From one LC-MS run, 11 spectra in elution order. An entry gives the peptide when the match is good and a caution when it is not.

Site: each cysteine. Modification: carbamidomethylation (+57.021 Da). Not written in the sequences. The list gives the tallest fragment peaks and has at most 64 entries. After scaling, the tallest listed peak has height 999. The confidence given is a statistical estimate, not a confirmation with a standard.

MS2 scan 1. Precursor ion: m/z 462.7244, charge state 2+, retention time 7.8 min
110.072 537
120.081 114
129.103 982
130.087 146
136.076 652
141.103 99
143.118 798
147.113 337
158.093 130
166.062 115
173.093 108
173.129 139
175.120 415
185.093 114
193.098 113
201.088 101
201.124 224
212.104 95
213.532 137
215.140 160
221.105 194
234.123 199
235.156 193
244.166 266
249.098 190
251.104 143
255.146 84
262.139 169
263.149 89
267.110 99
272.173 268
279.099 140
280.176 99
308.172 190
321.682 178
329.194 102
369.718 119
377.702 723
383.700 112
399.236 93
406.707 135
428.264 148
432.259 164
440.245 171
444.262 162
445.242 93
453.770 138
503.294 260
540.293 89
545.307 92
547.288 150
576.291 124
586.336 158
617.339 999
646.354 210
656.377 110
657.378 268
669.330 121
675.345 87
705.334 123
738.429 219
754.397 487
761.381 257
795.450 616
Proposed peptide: YDVDERK, probability 90%
Modified residues: none
Chemical formula: C39H61N11O15
Theoretical neutral mass: 923.4349 Da
Matched intensity: 22%
Backbone bonds with an ion: 5 of 6
Species: Danio rerio
Stretches of unproven order: E5-R6
Ion assignments: y1 at 147.11; y3 at 432.26; y4 at 547.29; y5 at 646.35; y6 at 761.38; b2 at 279.10; y1-H2O at 129.10; y1-NH3 at 130.09; a2 at 251.10; imm Y at 136.08

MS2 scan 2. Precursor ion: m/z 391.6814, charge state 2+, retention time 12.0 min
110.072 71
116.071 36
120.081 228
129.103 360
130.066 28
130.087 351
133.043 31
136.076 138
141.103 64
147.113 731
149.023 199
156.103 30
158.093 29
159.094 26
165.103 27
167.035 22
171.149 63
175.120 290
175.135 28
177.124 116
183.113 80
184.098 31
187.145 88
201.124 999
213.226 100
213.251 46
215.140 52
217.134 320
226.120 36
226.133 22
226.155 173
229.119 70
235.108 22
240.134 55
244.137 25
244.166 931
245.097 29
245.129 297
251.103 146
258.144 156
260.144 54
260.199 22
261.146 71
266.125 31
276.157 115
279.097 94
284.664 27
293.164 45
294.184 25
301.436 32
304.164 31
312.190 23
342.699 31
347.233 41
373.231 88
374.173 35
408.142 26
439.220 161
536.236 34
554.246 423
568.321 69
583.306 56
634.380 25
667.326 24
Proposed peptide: unassigned

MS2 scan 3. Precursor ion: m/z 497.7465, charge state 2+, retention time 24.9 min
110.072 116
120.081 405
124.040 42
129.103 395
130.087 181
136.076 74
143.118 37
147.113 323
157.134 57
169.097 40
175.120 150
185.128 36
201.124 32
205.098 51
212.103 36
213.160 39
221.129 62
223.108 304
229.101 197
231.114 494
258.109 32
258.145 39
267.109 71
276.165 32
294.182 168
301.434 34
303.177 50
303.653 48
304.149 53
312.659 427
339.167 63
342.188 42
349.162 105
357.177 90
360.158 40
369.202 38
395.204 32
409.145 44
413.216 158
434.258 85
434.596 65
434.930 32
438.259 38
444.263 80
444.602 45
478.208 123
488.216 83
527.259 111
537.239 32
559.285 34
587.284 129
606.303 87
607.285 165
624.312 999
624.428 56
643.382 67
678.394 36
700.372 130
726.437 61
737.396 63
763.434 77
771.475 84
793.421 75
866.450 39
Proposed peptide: no confident match

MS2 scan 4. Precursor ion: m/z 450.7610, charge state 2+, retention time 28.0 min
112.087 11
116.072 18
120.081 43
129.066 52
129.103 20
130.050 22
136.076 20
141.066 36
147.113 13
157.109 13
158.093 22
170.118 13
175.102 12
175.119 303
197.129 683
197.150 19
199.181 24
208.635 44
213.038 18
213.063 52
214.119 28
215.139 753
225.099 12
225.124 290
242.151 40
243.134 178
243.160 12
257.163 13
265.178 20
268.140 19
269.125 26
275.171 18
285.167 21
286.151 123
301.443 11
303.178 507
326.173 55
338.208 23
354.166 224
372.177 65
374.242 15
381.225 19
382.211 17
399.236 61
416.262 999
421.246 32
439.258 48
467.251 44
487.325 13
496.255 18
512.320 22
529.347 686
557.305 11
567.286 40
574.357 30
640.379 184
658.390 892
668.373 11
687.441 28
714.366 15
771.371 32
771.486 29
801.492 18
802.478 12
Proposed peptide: ELEIIQR, probability 95%
Modified residues: none
Chemical formula: C39H69N11O13
Theoretical neutral mass: 899.5076 Da
Matched intensity: 76%
Backbone bonds with an ion: 5 of 6
Stretches of unproven order: E1-L2
Ion assignments: y1 at 175.12; y2 at 303.18; y3 at 416.26; y4 at 529.35; y4^2 at 265.18; y5 at 658.39; b2 at 243.13; b3 at 372.18; y1-H2O at 157.11; y1-NH3 at 158.09; y2-H2O at 285.17; y2-NH3 at 286.15; y3-NH3 at 399.24; y4-NH3 at 512.32; y5-H2O at 640.38; b2-H2O at 225.12; b3-H2O at 354.17; b4-H2O at 467.25; a2 at 215.14; internal IQ at 242.15; imm R-NH3 at 112.09

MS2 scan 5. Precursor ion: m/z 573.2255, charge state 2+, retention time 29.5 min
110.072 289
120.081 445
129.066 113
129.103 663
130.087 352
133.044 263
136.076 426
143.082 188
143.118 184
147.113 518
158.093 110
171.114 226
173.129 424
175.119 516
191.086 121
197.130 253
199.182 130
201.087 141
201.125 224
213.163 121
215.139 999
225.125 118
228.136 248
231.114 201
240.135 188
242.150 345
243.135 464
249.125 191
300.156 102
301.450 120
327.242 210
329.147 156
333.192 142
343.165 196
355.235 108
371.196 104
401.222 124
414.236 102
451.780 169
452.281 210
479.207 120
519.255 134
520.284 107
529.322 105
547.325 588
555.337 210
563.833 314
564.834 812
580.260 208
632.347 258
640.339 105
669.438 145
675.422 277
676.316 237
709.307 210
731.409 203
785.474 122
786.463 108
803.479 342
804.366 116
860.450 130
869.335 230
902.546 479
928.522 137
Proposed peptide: EFCESCWK, probability 85% / something unlisted, probability 15%
Modified residues: only the fixed ones
Chemical formula: C49H68N12O16S2
Theoretical neutral mass: 1144.4318 Da
Matched intensity: 20%
Backbone bonds with an ion: 5 of 7
Species: Danio rerio
Stretches of unproven order: E1-F2, S5-C6
Ion assignments: y1 at 147.11; y2 at 333.19; y4 at 580.26; y5 at 709.31; y6 at 869.34; y1-H2O at 129.10; y1-NH3 at 130.09; a2 at 249.13; imm F at 120.08; imm C(cam) at 133.04

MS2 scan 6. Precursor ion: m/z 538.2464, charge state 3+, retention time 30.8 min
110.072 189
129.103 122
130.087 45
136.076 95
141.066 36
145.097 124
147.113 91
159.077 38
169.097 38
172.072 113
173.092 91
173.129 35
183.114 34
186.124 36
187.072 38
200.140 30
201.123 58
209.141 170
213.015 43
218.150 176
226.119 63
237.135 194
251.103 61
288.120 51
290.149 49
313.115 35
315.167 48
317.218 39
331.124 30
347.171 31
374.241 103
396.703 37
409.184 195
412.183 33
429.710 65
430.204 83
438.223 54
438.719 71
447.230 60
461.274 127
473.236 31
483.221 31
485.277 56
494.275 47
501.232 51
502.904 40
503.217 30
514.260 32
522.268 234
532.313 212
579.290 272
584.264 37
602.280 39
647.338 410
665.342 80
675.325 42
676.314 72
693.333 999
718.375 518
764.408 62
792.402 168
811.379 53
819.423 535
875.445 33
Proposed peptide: CPGICTIYGSGHYK, probability 25% / something unlisted, probability 75%
Ion assignments: y1 at 147.11; y3 at 447.23; y7 at 811.38; y1-H2O at 129.10; y1-NH3 at 130.09; y3-NH3 at 430.20; y10-H2O^2 at 584.26; imm H at 110.07; imm Y at 136.08
Apparently also in the isolation window: HVGDLGNVTADASGVAK, charge 3, m/z 537.61; its peaks: y2 at 218.15; b2 at 237.14; y3 at 317.22; y4 at 374.24; b4 at 409.18; y5 at 461.27; b5 at 522.27; b6 at 579.29; y7 at 647.34; b7 at 693.33; y8 at 718.38; b8 at 792.40; y9 at 819.42

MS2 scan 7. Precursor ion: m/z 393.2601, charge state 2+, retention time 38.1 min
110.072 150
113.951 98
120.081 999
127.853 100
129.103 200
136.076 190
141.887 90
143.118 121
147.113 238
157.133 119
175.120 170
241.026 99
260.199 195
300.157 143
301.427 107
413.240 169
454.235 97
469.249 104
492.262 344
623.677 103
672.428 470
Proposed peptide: not identified

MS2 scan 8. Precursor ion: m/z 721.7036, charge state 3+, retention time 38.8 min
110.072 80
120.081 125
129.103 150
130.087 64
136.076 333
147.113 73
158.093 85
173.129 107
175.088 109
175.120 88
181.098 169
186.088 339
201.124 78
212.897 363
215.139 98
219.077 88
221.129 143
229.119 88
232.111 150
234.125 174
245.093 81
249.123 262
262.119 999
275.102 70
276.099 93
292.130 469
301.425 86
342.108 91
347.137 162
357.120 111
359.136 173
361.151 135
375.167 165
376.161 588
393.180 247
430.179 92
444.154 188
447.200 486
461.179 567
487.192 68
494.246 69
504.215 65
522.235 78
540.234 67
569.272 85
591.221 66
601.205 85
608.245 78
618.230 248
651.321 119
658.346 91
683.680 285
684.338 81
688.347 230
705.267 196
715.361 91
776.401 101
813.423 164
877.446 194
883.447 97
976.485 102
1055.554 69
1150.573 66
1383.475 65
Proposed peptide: no confident match

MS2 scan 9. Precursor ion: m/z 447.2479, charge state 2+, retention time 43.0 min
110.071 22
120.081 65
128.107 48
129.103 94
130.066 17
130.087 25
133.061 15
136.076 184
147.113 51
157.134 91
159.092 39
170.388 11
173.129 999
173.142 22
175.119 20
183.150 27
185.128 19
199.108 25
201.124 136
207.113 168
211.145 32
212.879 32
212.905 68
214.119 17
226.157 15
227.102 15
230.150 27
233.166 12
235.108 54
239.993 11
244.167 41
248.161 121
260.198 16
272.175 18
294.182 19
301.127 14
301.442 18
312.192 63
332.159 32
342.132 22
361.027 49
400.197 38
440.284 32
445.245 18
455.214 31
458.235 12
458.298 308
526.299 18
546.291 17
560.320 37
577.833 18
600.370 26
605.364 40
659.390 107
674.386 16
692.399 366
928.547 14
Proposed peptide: AYVNWIK, probability 40% / something unlisted, probability 60%
Ion assignments: y1 at 147.11; y2 at 260.20; y4 at 560.32; y5 at 659.39; b2 at 235.11; y1-H2O at 129.10; y1-NH3 at 130.09; a2 at 207.11; imm Y at 136.08; imm W at 159.09

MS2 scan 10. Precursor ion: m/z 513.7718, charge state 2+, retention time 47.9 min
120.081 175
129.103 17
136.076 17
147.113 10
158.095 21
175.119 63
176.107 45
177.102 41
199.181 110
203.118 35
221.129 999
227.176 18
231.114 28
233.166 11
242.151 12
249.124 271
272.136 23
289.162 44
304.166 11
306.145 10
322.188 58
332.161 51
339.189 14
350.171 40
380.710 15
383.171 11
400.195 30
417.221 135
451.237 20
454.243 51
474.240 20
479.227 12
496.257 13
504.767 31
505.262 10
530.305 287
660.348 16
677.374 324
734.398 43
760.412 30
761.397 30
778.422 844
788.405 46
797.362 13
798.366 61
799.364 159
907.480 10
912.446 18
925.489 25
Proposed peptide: TFTFLQNR, probability 99%
Modified residues: none
Chemical formula: C47H71N13O13
Theoretical neutral mass: 1025.5294 Da
Matched intensity: 82%
Backbone bonds with an ion: 7 of 7
Species: Danio rerio
Stretches of unproven order: none
Ion assignments: y1 at 175.12; y2 at 289.16; y3 at 417.22; y4 at 530.31; y5 at 677.37; y5^2 at 339.19; y6 at 778.42; y7 at 925.49; b2 at 249.12; b3 at 350.17; y1-NH3 at 158.10; y2-NH3 at 272.14; y3-NH3 at 400.20; y5-NH3 at 660.35; y6-H2O at 760.41; y6-NH3 at 761.40; y6-H2O^2 at 380.71; y7-H2O at 907.48; y7-H2O^2 at 454.24; b2-H2O at 231.11; b3-H2O at 332.16; b4-H2O at 479.23; a2 at 221.13; precursor-H2O^2 at 504.77; precursor-NH3^2 at 505.26; internal LQ at 242.15; imm F at 120.08

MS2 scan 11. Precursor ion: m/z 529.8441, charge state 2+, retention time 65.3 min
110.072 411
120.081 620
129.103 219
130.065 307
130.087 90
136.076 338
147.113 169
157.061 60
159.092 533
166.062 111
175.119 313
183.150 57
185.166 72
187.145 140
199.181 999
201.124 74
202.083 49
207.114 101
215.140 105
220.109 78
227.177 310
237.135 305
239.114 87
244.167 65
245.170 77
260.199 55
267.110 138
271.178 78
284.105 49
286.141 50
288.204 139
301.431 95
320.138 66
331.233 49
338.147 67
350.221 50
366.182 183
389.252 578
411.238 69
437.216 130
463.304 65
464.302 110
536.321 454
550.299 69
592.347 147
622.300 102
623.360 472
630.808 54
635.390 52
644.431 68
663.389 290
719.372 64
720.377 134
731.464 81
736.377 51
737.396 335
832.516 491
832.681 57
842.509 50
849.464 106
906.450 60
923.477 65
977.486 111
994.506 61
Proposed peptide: LLTSSLLALK, probability 90%
Modified residues: none
Chemical formula: C49H91N11O14
Theoretical neutral mass: 1057.6747 Da
Matched intensity: 24%
Backbone bonds with an ion: 6 of 9
Species: Danio rerio
Stretches of unproven order: S5-L7
Ion assignments: y1 at 147.11; y2 at 260.20; y3 at 331.23; y6 at 644.43; y7 at 731.46; y8 at 832.52; b2 at 227.18; y1-H2O at 129.10; y1-NH3 at 130.09; y9-H2O^2 at 464.30; a2 at 199.18
Apparently also in the isolation window: IIVHEAWNSFTIR, charge 3, m/z 529.29; its peaks: y1 at 175.12; y2 at 288.20; y3 at 389.25; b4 at 463.30; y4 at 536.32; b5 at 592.35; b6 at 663.39; y6 at 737.40; b7 at 849.46; y7 at 923.48; y8 at 994.51

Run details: The origin of the sample is Danio rerio. Recorded for this sample: material: gastrointestinal tract. Enzyme: trypsin. Setup: Q Exactive HF, HCD.